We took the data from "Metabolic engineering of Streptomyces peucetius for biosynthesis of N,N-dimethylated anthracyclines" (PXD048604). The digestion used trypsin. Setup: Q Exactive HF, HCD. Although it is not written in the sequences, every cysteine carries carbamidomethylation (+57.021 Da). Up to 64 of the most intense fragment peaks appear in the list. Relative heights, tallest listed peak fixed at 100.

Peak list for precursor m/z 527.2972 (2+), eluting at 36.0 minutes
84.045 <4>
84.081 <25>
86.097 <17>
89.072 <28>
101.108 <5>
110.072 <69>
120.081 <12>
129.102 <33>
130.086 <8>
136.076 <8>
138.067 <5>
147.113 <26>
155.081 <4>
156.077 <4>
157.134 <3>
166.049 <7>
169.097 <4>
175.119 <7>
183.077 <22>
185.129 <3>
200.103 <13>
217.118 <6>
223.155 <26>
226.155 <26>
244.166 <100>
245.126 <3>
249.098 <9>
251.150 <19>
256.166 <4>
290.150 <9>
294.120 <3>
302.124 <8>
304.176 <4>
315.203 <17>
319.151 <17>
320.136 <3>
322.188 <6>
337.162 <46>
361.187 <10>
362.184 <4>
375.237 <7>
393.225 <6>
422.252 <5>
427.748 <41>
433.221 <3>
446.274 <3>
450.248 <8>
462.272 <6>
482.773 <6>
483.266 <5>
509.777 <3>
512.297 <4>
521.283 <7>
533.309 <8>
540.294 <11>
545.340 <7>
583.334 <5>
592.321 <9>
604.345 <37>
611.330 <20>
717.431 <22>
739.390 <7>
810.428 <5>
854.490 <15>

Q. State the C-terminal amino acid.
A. K = lysine.

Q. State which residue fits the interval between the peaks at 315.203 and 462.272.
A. Taking the difference yields 147.069, in agreement with phenylalanine (F), residue mass 147.068.

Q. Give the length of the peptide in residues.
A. 10 residues in total.

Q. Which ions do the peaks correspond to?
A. 147.11 is y_1, 244.17 is y_2, 315.20 is y_3, 462.27 is y_4, 533.31 is y_5, 604.35 is y_6, 717.43 is y_7, 854.49 is y_8, 427.75 is y_8++, 200.10 is b_2, 337.16 is b_3, 450.25 is b_4, 521.28 is b_5, 592.32 is b_6, 739.39 is b_7, 810.43 is b_8, 129.10 is y_1-H2O, 130.09 is y_1-NH3, 226.16 is y_2-H2O, 483.27 is y_9-NH3++, 183.08 is b_2-NH3, 319.15 is b_3-H2O, 320.14 is b_3-NH3, 433.22 is b_4-NH3, 422.25 is a_4, 157.13 is int. IA-CO, 169.10 is int. AP, 185.13 is int. IA, 223.16 is int. HI-CO, 251.15 is int. HI, 256.17 is int. IAA, 290.15 is int. AAF, 322.19 is int. HIA, 361.19 is int. AAFA, 393.23 is int. HIAA, 84.05 is imm Q-NH3, 84.08 is imm K-NH3, 86.10 is imm L/I, 101.11 is imm K, 110.07 is imm H, 120.08 is imm F

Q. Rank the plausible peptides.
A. AQHIAAFAPK
Confidence: 0.99

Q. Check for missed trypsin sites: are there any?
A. No missed sites.

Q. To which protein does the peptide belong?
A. Elongation factor Ts (tsf, A0ABY6ICE8), residues 185 to 194.

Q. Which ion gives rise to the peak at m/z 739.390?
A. m/z 739.390 is labelled b_7, which refers to the first 7 residues (AQHIAAF), charge 1+.

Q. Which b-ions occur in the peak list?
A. b2, b3, b4, b5, b6, b7 and b8.